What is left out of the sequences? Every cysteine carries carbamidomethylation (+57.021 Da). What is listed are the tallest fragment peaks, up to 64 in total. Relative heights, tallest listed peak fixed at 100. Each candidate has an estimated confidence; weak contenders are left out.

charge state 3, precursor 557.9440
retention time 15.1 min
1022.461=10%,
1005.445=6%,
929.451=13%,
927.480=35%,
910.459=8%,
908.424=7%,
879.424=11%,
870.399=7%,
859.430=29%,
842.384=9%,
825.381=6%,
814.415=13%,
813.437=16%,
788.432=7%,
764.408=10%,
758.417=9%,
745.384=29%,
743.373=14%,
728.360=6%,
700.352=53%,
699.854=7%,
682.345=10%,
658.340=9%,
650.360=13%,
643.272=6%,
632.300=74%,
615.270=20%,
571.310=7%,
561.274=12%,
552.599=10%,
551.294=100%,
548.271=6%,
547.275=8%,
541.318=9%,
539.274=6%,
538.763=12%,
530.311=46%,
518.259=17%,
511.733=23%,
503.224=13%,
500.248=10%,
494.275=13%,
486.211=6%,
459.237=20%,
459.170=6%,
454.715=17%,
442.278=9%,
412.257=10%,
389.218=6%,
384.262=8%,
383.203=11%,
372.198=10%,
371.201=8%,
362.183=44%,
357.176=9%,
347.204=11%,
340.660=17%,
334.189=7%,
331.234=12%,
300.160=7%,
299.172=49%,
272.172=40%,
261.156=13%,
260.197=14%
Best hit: AGGKHNDLDNVGFTAR
Confidence in the match: fairly confident, 90%
Other contenders: n/a
Molecular formula: C70H110N24O24
Precursor error: -1.4 ppm
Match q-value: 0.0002
Order not shown by the fragments: A1-D7, T14-R16
Fragment annotation:
347.204: y3
494.275: y4
551.294: y5
650.360: y6
764.408: y7
879.424: y8
340.660: b7²⁺
908.424: b9
454.715: b9²⁺
1022.461: b10
511.733: b10²⁺
561.274: b11²⁺
547.275: b6-H2O
1005.445: b10-NH3
503.224: b10-NH3²⁺
Probably co-isolated: IKAEEEININEQNK (3+, m/z 557.96): y2 261.156, y3 389.218, y4 518.259, b5 571.310, y5 632.300, b6 700.352, y6 745.384, b7 813.437, y7 859.430, b8 927.480

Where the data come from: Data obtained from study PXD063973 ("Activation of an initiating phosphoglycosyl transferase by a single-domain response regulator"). Source organism: Myxococcus xanthus DK 1622. The sample: strain: DK1622 background; material: cells. Proteolysis: trypsin. Instrument = Orbitrap Exploris 480; fragmentation = HCD.